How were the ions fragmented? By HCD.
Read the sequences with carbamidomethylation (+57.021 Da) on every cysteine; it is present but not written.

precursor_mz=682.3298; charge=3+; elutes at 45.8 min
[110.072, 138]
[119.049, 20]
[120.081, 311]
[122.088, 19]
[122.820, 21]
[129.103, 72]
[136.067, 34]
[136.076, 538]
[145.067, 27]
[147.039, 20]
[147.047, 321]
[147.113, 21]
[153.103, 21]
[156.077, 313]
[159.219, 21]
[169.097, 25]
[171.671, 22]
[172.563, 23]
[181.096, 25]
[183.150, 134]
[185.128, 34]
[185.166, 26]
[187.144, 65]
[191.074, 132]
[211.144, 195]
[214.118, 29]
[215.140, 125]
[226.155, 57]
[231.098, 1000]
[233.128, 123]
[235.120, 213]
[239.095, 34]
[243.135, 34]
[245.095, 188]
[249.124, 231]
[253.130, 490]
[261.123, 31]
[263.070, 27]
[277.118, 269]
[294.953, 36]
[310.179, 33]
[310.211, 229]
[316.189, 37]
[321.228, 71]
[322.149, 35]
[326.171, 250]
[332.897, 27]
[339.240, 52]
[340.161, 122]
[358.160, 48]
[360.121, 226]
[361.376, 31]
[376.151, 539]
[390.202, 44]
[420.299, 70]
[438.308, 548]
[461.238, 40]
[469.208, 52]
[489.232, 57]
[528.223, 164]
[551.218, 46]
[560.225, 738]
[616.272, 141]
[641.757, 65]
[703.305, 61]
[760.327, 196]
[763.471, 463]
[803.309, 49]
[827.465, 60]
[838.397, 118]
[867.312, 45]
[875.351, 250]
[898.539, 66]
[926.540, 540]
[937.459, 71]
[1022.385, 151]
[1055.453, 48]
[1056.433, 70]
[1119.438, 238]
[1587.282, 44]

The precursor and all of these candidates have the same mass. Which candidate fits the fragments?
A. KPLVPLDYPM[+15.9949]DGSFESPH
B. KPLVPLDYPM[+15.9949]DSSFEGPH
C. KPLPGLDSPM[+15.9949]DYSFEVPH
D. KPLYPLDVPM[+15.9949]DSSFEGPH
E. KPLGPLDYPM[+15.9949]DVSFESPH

It's A: KPLVPLDYPM[+15.9949]DGSFESPH. Number of matched b and y ions: 17 for A, 13 for B, 4 for C, 11 for D and 8 for E.

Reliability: 99%
Assigned peaks:
y1 156.077
y2 253.130
y3 340.161
y4 469.208
y5 616.272
y6 703.305
y7 760.327
y8 875.351
y9 1022.385
y10 1119.438
y10 2+ 560.225
y11 2+ 641.757
b2 226.155
b3 339.240
b4 438.308
b7 763.471
b8 926.540
y2-H2O 235.120
y3-H2O 322.149
y10-CH4SO 2+ 528.223
y10-H2O 2+ 551.218
b3-H2O 321.228
b4-H2O 420.299
b4-NH3 2+ 211.144
a8 898.539
YP-CO internal 233.128
PM[+15.9949] internal 245.095
FE-CO internal 249.124
YP internal 261.123
M[+15.9949]D internal 263.070
FE internal 277.118
PLV internal 310.211
PLD internal 326.171
PM[+15.9949]D internal 360.121
DYP internal 376.151
PLDY internal 489.232
immonium H 110.072
immonium F 120.081
immonium Y 136.076